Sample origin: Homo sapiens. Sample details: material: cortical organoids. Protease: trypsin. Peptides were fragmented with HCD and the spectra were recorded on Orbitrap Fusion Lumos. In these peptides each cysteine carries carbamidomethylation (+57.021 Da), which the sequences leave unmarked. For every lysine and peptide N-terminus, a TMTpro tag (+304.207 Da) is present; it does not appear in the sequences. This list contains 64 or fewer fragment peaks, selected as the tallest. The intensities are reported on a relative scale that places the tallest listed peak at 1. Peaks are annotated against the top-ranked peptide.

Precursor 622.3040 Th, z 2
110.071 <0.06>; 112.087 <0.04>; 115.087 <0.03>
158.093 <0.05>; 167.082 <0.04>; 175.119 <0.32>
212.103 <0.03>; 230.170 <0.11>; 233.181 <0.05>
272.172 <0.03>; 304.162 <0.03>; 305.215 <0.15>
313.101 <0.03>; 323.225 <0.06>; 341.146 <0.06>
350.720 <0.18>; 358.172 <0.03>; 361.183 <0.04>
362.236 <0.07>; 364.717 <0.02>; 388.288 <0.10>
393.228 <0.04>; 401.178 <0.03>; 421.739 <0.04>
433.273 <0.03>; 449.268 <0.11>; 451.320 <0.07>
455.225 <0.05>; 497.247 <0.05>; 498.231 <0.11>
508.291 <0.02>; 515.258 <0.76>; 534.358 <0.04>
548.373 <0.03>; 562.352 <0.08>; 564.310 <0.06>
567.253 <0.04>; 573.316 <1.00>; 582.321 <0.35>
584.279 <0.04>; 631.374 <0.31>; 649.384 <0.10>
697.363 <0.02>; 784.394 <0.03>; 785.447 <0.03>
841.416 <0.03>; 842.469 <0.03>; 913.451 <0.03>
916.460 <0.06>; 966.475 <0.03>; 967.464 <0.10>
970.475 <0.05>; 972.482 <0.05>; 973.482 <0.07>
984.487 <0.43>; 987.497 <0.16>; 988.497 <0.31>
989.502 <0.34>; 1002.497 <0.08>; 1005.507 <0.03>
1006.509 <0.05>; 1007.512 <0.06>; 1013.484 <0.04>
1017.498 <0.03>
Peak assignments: 175.119 y1; 304.162 y2; 361.183 y3; 515.258 y5; 362.236 b1; 449.268 b2; 562.352 b3; 158.093 y1-17; 401.178 y4-17; 497.247 y5-18; 498.231 y5-17; 584.279 y6-98; 697.363 y7-98; 784.394 y8-98; 631.374 b4-98; 785.447 b6-98; 842.469 b7-98; 534.358 a3; 573.316 p-98^2; 212.103 int PGG; 341.146 int PGGE; 112.087 imm. R-17; 305.215 whole tag
Candidates, best first: {"GSLS[Phospho]PGGER": "99%"}
Modifications: phosphorylation on S4
Formula: C42[13C]7H84N13[15N]2O20P
Intensity explained: 49%
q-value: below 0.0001
Source protein: Histone-lysine N-methyltransferase SETD5 (SETD5, Q9C0A6)
Neutral mass: 1242.593 Da